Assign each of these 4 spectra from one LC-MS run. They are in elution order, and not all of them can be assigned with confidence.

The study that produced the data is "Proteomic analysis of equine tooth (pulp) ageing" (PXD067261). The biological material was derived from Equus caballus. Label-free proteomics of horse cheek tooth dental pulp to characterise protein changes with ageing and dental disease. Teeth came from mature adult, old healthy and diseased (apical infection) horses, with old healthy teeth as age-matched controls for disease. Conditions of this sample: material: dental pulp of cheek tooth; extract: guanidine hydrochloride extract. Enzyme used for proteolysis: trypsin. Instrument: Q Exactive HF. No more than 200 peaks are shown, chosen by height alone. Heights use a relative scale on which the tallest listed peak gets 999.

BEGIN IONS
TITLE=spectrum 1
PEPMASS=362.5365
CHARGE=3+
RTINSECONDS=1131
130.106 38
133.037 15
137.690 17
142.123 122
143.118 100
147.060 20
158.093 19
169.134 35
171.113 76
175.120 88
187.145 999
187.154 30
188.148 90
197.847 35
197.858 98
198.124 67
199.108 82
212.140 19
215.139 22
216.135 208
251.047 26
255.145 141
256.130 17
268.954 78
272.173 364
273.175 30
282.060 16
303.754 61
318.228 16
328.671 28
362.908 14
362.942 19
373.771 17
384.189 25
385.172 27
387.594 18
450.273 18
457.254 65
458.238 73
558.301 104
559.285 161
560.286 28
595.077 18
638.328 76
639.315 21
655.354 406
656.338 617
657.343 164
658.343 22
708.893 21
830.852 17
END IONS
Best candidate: TISKPTGQ[Deamidated]PR, 0.98
Matched intensity: 70%
Peak labels:
y1-NH3: 158.093
int. PT-CO: 171.113
y1: 175.120
a2: 187.145
a2+i: 188.148
int. SK-H2O: 198.124
int. PT: 199.108
b2: 215.139
int. SK: 216.135
y2-NH3: 255.145
int. PTG: 256.130
y2: 272.173
y2+i: 273.175
y6²⁺: 328.671
y3-NH3: 384.189
int. PTGQ[Deamidated]: 385.172
y4: 458.238
y5: 559.285
y5+i: 560.286
y6-H2O: 638.328
y6-NH3: 639.315
y6: 656.338
y6+i: 657.343
y6+2i: 658.343

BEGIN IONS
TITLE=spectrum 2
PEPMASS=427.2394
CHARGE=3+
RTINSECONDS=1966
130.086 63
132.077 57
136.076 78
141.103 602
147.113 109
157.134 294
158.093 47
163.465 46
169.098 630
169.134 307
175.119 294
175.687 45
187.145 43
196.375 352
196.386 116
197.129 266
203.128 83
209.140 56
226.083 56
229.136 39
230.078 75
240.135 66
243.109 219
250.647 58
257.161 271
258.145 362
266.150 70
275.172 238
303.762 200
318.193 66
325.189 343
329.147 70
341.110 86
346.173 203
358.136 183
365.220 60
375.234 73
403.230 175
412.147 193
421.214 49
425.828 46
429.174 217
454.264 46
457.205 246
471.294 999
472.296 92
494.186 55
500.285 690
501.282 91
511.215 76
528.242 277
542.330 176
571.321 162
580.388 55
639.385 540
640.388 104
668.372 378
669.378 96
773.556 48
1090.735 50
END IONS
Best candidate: VN[Deamidated]NQALPAPVQK, 0.70; alternatively VNN[Deamidated]QALPAPVQK, 0.30
Positional isomers that this scan does not fully resolve.
Peak labels for the first candidate:
y1-NH3: 130.086
y1: 147.113
y2-H2O: 257.161
y2-NH3: 258.145
int. PAP: 266.150
y2: 275.172
int. PVQ: 325.189
b3: 329.147
int. N[Deamidated]NQ: 358.136
int. PAPV: 365.220
int. N[Deamidated]NQA: 429.174
y4-NH3: 454.264
b4: 457.205
y4: 471.294
y4+i: 472.296
b5-NH3: 511.215
b5: 528.242
y5: 542.330
y6: 639.385
y6+i: 640.388

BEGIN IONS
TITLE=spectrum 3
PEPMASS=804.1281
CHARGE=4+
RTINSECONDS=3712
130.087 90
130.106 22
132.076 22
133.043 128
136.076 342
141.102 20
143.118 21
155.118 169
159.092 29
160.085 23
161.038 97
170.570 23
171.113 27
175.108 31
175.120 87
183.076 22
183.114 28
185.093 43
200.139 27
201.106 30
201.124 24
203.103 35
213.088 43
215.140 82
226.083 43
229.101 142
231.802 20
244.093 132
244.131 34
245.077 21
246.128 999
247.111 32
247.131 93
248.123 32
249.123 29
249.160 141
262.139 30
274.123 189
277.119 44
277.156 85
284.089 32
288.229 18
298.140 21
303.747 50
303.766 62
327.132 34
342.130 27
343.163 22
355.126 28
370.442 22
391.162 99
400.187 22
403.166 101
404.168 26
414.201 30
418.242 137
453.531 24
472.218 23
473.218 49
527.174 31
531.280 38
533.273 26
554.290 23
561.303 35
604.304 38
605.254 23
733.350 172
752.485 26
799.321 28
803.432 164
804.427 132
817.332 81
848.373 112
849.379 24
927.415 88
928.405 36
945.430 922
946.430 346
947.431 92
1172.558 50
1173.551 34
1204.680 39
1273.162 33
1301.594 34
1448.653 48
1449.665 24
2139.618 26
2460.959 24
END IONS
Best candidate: C[Carbamidomethyl]LEN[Deamidated]GAGDVAFVKDSTVFENLPDEADRDK at M+1, 0.70; alternatively C[Carbamidomethyl]LENGAGDVAFVKDSTVFENLPDEADRDK at M+2, 0.15
Either deamidation, or the instrument picked a heavier isotope.
Peak labels for the first candidate:
y1-NH3: 130.087
a1: 133.043
int. VA-CO: 143.118
int. VA: 171.113
int. TV-H2O: 183.114
int. PD-CO: 185.093
int. TV: 201.124
int. PD: 213.088
int. EN-H2O: 226.083
int. EN: 244.093
y2-H2O: 244.131
int. EN[Deamidated]: 245.077
a2: 246.128
a2+i: 247.131
int. FE-CO: 249.123
y2: 262.139
b2: 274.123
int. FE: 277.119
int. PDE: 342.130
int. AGDV: 343.163
int. FEN: 391.162
b3: 403.166
b3+i: 404.168
y3: 418.242
int. EADR: 472.218
y8²⁺: 473.218
y4: 533.273
y5: 604.304
y6: 733.350
y7: 848.373
y7+i: 849.379
y8-H2O: 927.415
y8-NH3: 928.405
y8: 945.430
y8+i: 946.430
y8+2i: 947.431
y10: 1172.558
y11: 1301.594
y12: 1448.653
y12+i: 1449.665

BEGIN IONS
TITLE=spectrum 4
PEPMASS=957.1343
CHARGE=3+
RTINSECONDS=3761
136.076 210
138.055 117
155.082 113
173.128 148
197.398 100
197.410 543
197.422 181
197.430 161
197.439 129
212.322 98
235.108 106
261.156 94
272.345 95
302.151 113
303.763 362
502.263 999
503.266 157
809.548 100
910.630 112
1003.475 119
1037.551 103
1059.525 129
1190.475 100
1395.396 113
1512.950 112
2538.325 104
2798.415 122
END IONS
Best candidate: SIDTSEAQKVPGFVC[Carbamidomethyl]FVSADDIPGSNK at M+1, 0.60
Peak labels:
a2: 173.128
y2: 261.156
int. PGF: 302.151
y5: 502.263
y5+i: 503.266
y10: 1003.475
b10: 1059.525